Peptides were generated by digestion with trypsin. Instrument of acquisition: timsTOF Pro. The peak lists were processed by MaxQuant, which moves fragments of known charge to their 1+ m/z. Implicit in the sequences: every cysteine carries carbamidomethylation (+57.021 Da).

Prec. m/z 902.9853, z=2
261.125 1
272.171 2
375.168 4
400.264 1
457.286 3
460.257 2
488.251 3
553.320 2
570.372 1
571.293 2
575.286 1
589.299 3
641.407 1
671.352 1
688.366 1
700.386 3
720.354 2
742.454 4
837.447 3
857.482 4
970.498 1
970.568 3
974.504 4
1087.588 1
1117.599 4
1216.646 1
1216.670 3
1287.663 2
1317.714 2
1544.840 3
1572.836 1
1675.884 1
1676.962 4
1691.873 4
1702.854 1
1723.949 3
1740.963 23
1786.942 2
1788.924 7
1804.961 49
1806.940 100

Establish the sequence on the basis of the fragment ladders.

Taking the precursor at m/z 902.9853 with its charge of 2+, we get a neutral mass of 1803.956 Da.

y series, C-terminal residue first, counted from water plus a proton (19.018):
y2 272.171: +253.153 = a gap, perhaps P + R
y3 400.264: +128.093 = K
y4 457.286: +57.022 = G
y5 570.372: +113.086 = L/I
y6 641.407: +71.035 = A
y7 742.454: +101.047 = T
y8 857.482: +115.028 = D
y9 970.568: +113.086 = L/I
y10 1117.599: +147.031 = M(+15.99)
y11 1216.670: +99.071 = V
y12 1317.714: +101.044 = T
y14 1544.840: +227.126 = a gap, perhaps A + R, or L/I + N, or Q + V
y15 1691.873: +147.033 = M(+15.99)
Subtract the last y ion from the whole peptide (MH+): 113.09 = L/I

The b-ion series, read from the N-terminus, with a start of 1.007 (one proton):
b2 261.125: +260.118 = a gap, perhaps L/I + M(+15.99), or P + Y
b3 375.168: +114.043 = N
b4 488.251: +113.083 = L/I
b5 589.299: +101.048 = T
b6 688.366: +99.067 = V

The steps fix LM[Oxidation]NLTVM[Oxidation]LDTALGK{253.153}, where a mass stands for residues that they leave open. Read L as L or I.

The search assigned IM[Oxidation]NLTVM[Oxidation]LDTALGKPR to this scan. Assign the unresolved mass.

253.153 Da is PR, whose residues add up to 253.154.
Total: 1803.959 Da calculated, 1803.956 Da from the precursor.

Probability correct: 99%
Fragment matches: 261.125 b2 | 272.171 y2 | 375.168 b3 | 400.264 y3 | 457.286 y4 | 460.257 a4 | 488.251 b4 | 570.372 y5 | 571.293 b5-18 | 589.299 b5 | 641.407 y6 | 688.366 b6 | 742.454 y7 | 857.482 y8 | 970.568 y9 | 1117.599 y10 | 1216.670 y11 | 1317.714 y12 | 1544.840 y14 | 1691.873 y15 | 1804.961 parent